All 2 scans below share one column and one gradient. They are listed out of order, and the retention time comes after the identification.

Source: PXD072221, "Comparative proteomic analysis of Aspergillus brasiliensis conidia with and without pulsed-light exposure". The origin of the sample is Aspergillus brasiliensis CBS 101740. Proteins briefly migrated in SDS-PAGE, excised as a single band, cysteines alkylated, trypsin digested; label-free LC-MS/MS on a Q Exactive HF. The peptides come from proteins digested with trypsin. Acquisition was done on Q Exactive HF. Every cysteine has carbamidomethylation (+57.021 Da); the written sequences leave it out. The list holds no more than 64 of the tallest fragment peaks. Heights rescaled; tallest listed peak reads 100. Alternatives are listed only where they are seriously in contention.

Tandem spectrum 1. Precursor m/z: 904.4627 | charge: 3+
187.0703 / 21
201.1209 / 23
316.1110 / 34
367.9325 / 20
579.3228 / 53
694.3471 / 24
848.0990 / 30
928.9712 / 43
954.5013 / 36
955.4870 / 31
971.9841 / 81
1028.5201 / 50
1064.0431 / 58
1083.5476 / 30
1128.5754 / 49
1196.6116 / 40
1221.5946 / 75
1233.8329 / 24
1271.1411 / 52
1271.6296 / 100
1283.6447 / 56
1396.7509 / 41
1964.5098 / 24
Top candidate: AVVGEEALSSEDKLSLEFLDKFER - 99%
Marked peaks: 187.0703 = internal GE, 201.1209 = internal LS, 316.1110 = internal GEE, 579.3228 = y(4), 694.3471 = y(5), 954.5013 = y(7), 971.9841 = y(16)^2, 1028.5201 = y(17)^2, 1064.0431 = y(18)^2, 1083.5476 = y(8), 1128.5754 = y(19)^2, 1196.6116 = y(9), 1221.5946 = y(21)^2, 1271.1411 = y(22)^2, 1283.6447 = y(10), 1396.7509 = y(11)
Eluted at 78.1 min

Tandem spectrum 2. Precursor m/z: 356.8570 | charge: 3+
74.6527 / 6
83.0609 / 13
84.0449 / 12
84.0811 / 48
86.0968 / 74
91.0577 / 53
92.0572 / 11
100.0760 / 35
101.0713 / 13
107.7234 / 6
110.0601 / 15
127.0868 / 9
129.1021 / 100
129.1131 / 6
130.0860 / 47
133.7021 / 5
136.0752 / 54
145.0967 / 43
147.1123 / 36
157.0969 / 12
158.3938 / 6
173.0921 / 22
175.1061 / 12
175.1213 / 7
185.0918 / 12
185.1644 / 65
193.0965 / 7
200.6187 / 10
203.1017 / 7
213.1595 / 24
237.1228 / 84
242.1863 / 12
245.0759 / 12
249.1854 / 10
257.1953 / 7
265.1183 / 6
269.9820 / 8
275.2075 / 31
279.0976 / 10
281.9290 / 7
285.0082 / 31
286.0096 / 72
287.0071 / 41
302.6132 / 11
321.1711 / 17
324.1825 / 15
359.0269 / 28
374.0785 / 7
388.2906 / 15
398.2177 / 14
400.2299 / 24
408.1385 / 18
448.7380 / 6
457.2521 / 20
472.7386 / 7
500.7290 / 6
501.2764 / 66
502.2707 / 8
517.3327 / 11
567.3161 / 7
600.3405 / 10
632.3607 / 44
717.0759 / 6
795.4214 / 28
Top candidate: ATTYDEIKK - 99%
Marked peaks: 84.0449 = imm E-H2O, 84.0811 = imm K-NH3, 86.0968 = imm L/I, 129.1021 = y(1)-H2O, 130.0860 = y(1)-NH3, 136.0752 = imm Y, 145.0967 = a(2), 147.1123 = y(1), 173.0921 = b(2), 257.1953 = y(2)-H2O, 275.2075 = y(2), 388.2906 = y(3), 398.2177 = y(6)^2, 408.1385 = internal YDE, 448.7380 = y(7)^2, 517.3327 = y(4), 632.3607 = y(5), 795.4214 = y(6)
Eluted at 9.1 min